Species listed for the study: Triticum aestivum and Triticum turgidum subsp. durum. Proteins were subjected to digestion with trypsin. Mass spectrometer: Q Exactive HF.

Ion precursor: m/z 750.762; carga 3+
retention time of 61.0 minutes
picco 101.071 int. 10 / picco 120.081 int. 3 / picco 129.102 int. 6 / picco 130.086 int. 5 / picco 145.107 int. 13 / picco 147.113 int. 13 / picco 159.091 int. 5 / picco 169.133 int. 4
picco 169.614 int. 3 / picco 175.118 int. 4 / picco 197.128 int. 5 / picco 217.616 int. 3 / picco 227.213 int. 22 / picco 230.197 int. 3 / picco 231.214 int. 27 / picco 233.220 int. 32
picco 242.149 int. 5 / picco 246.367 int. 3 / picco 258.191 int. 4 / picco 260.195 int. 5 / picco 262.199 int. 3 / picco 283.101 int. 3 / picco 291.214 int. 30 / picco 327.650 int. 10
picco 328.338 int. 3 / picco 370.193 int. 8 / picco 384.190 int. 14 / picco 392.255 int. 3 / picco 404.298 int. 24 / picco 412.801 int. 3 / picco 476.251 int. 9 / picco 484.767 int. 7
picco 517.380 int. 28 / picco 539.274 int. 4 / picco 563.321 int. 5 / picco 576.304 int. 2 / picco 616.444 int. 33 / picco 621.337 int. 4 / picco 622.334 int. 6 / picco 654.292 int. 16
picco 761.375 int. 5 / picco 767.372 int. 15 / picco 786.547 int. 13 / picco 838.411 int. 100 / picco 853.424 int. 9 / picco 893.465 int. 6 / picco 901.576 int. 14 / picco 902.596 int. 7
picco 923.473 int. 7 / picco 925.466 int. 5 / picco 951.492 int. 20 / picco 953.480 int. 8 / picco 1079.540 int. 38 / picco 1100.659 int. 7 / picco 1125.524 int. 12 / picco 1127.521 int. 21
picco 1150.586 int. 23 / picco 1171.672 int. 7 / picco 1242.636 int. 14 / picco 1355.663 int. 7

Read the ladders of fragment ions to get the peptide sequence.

For precursor m/z 750.762 and charge 3+: neutral mass 2249.264 Da.

Start at 19.018 (water plus a proton) and follow the y series from the C-terminus:
y1 291.214: +272.196 = K(+144.10)
y2 404.298: +113.084 = L/I
y3 517.380: +113.082 = L/I
y4 616.444: +99.064 = V
y6 786.547: +170.103 = a gap consistent with A + V, or G + L/I
y7 901.576: +115.029 = D
y9 1100.659: +199.083 = a gap consistent with A + Q
Delta (MH+ - last y): 1149.61 = a stretch of undetermined residues

b series from the N-terminal end, starting value H+ (1.007):
b? 539.274: +538.267 = a stretch of undetermined residues
b? 654.292: +115.018 = D
b? 767.372: +113.080 = L/I
b? 838.411: +71.039 = A
b? 951.492: +113.081 = L/I
b? 1079.540: +128.048 = Q
b? 1150.586: +71.046 = A

The steps fix [gap 538.267]DLALQA[gap 199.083]D[gap 170.103]VLLK[+144.1021], where a mass stands for residues that they leave open. L stands for leucine or isoleucine, which have the same mass.

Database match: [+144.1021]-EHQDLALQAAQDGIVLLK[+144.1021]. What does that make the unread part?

538.267 Da is [+144.1021]-EHQ, whose residues add up to 538.262.
199.083 Da is AQ, whose residues add up to 199.096.
170.103 Da is GI, whose residues add up to 170.106.
Peptide mass: 2249.262 Da (calculated).

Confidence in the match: secure
Fragment assignments: b6 at 838.411, b8 at 1079.540, y4 at 616.444, y1 at 291.214, y3 at 517.380, y2 at 404.298, b9 at 1150.586, b7 at 951.492, b4 at 654.292, b5 at 767.372, y7 at 901.576, b5++ at 384.190, tag ion at 145.107, y6 at 786.547, b4++ at 327.650, Q immonium at 101.071, b7++ at 476.251, y9 at 1100.659, internal LQ at 242.149, b13++ at 761.375, b3 at 539.274